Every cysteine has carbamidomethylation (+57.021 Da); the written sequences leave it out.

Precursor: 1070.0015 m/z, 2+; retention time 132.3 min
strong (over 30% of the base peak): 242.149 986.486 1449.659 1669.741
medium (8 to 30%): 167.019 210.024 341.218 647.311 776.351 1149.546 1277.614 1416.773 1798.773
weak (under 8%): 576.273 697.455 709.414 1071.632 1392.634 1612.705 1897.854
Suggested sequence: LQVEGYGDQYPIEANASER (highly likely, 85%); else IQVEGYGDQYPIEANASER (less likely, 10%)
I/L variants: identical fragment masses.
Modifications: none
Formula: C92H139N25O34
Monoisotopic mass: 2137.9916 Da
Precursor error: -1.5 ppm
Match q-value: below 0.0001
Organism: Pseudomonas putida
Ions assigned under the best match: 576.273: y5; 647.311: y6; 776.351: y7; 986.486: y9; 1149.546: y10; 1277.614: y11; 1392.634: y12; 1449.659: y13; 1612.705: y14; 1669.741: y15; 1798.773: y16; 1897.854: y17; 242.149: b2; 341.218: b3

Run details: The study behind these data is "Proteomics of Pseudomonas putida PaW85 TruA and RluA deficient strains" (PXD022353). The sample derives from Pseudomonas putida KT2440. Recorded for this sample: strain: PaW85 (KT2440 isogenic); material: whole cells; genotype: wild type; medium: M9 glucose + casamino acids; time: mid-log phase. Digestion of the proteins employed trypsin. Instrument for these spectra: LTQ Orbitrap XL.